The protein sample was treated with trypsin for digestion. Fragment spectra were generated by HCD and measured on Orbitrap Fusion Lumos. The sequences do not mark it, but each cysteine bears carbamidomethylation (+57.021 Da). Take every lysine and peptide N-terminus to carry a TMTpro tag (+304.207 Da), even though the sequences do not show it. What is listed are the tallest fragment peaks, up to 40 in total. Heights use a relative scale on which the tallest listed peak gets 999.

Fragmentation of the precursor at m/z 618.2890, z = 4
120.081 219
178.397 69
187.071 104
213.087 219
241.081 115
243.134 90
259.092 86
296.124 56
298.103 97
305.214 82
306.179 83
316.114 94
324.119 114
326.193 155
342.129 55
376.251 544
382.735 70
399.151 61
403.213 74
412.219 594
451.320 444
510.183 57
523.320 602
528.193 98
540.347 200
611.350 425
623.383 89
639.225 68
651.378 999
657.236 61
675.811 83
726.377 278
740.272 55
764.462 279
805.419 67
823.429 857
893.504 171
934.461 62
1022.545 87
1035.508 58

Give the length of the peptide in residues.
Peptide length = 15 residues.

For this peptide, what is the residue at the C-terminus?
That is lysine (K).

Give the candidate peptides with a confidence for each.
AFQLEEGEET(ph)EPDCK (prob. 99%)

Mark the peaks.
451.32 [y1], 611.35 [y2], 306.18 [y2++], 726.38 [y3], 823.43 [y4], 412.22 [y4++], 376.25 [b1], 523.32 [b2], 651.38 [b3], 764.46 [b4], 893.50 [b5], 1022.55 [b6], 805.42 [y4-H2O], 403.21 [y4-H2O++], 934.46 [y5-H2O], 1035.51 [y6-H3PO4], 675.81 [y9-H3PO4++], 623.38 [a3], 187.07 [int. EG], 213.09 [int. PD], 241.08 [int. EE-H2O], 243.13 [int. LE], 259.09 [int. EE], 298.10 [int. EEG-H2O], 316.11 [int. EEG], 324.12 [int. EPD-H2O], 342.13 [int. EPD], 120.08 [imm F], 305.21 [cleaved tag]

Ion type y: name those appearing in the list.
y1, y2, y3 and y4.

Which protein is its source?
Coilin (COIL, P38432), residues 113 to 127.